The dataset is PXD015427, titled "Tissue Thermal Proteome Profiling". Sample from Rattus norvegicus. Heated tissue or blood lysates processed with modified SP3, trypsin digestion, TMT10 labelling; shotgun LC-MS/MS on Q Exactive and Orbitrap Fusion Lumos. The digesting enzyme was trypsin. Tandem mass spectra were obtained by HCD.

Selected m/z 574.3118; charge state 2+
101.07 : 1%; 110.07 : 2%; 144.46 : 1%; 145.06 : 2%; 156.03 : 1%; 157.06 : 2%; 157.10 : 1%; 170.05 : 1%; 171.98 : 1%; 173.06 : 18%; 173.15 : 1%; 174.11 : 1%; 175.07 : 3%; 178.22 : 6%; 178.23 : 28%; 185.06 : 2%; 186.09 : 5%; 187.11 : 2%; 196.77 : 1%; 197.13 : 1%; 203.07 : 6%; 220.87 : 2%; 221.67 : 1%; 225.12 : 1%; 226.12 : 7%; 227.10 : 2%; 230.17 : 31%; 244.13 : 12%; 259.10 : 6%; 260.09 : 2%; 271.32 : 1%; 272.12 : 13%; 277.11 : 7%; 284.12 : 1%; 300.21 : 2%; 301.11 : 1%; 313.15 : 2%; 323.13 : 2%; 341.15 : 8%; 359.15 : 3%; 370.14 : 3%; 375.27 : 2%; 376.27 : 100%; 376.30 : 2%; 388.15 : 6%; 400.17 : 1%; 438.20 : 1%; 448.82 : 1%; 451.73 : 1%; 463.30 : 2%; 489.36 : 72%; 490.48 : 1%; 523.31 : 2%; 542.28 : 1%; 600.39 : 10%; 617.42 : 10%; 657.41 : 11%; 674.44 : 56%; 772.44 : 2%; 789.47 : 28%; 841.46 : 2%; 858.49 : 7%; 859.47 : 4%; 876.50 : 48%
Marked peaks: 376.27: y1, 489.36: y2, 674.44: y4, 876.50: y6, 230.17: cleaved tag, 789.47: y5, 173.06: b2, 272.12: b3, 244.13: a3, 657.41: y4-NH3, 617.42: y3, 600.39: y3-NH3, 341.15: b4-H2O, 858.49: y6-H2O, 203.07: int(SD), 388.15: int(SDGQ), 186.09: int(GQ), 859.47: y6-NH3, 359.15: b4, 175.07: int(SD-CO), 772.44: y5-NH3, 187.11: int(VS), 260.09: int(SDG), 145.06: a2, 185.06: int(SD-H2O), 301.11: int(DGQ), 101.07: imm Q, 157.10: int(GV)
Candidate: DGVSDGQLK[TMT6plex], near certain, 99%
Mods: a TMT 6/10/11-plex tag on K9 | Share of listed intensity explained: 82% | Protein's organism: Rattus norvegicus | Observed mass: 1146.609 Da | Residues whose order the peaks leave open: D1-G2